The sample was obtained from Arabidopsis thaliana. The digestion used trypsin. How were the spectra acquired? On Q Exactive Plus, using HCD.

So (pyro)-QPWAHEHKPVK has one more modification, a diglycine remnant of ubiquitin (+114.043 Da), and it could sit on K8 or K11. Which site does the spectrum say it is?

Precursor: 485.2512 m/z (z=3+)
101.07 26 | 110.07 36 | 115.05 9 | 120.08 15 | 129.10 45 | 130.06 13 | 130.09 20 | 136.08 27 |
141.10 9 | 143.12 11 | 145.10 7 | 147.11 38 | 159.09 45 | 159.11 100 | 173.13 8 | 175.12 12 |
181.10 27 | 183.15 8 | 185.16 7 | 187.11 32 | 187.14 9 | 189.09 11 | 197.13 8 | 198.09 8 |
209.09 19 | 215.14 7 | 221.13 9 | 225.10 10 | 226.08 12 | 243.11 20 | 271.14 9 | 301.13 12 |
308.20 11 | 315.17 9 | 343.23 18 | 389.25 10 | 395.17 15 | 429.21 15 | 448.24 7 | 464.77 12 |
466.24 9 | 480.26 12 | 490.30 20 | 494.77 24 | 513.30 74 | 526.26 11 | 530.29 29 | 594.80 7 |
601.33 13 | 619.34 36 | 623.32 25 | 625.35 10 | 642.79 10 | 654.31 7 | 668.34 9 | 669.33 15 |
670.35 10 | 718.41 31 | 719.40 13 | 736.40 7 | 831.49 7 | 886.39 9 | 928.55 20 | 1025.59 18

The modification is located at K8, i.e. (pyro)-QPWAHEHK(gg)PVK. y1 at 147.11, y3 at 343.23 and b10 2+ at 654.31: consistent with K8, not with K11.

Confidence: 99%
Identified fragments:
147.11  y1 +K
343.23  y3 +PV
494.77  y7 2+
530.29  y8 2+ +A
623.32  y9 2+ +W
448.24  y10 3+ +P
209.09  b2 +(pyro)-QP
395.17  b3 +W
654.31  b10 2+
129.10  y1-H2O
130.09  y1-NH3
181.10  a2
101.07  Imm-Q
110.07  Imm-H
159.09  Imm-W